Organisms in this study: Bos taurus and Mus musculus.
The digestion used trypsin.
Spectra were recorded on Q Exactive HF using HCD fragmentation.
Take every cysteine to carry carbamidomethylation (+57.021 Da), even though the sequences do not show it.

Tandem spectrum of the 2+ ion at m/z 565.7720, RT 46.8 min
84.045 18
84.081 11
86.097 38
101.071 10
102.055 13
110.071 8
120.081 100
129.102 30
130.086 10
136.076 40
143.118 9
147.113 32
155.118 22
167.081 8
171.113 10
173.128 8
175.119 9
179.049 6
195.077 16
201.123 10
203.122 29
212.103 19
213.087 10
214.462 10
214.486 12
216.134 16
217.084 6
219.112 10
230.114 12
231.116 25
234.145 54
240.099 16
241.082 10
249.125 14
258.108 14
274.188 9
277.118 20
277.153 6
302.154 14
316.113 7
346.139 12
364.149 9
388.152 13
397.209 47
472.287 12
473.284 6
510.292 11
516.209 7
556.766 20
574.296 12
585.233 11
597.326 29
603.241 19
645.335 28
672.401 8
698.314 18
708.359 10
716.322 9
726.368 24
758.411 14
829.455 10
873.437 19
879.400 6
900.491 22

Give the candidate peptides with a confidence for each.
QEFESIYSK (0.99)

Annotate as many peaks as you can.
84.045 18 immonium E-H2O
84.081 11 immonium K-NH3
86.097 38 immonium L/I
101.071 10 a1
102.055 13 immonium E
110.071 8 ?
120.081 100 immonium F
129.102 30 y1-H2O
130.086 10 y1-NH3
136.076 40 immonium Y
143.118 9 ?
147.113 32 y1
155.118 22 ?
167.081 8 ?
171.113 10 ?
173.128 8 internal-SI-CO
175.119 9 ?
179.049 6 ?
195.077 16 ?
201.123 10 internal-SI
203.122 29 ?
212.103 19 ?
213.087 10 ?
214.462 10 ?
214.486 12 ?
216.134 16 y2-H2O
217.084 6 internal-ES
219.112 10 ?
230.114 12 a2
231.116 25 ?
234.145 54 y2
240.099 16 b2-H2O
241.082 10 b2-NH3
249.125 14 internal-EF-CO
258.108 14 b2
274.188 9 ?
277.118 20 internal-EF
277.153 6 internal-IY
302.154 14 ?
316.113 7 ?
346.139 12 internal-FES-H2O
364.149 9 internal-FES
388.152 13 b3-NH3
397.209 47 y3
472.287 12 ?
473.284 6 ?
510.292 11 y4
516.209 7 b4-H2O
556.766 20 parent-H2O++
574.296 12 ?
585.233 11 ?
597.326 29 y5
603.241 19 b5-H2O
645.335 28 ?
672.401 8 ?
698.314 18 ?
708.359 10 y6-H2O
716.322 9 b6-H2O
726.368 24 y6
758.411 14 ?
829.455 10 ?
873.437 19 y7
879.400 6 ?
900.491 22 ?

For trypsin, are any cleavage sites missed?
No missed sites.

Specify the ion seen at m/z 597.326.
m/z 597.326, ion y5, the last 5 residues (SIYSK), charge 1+.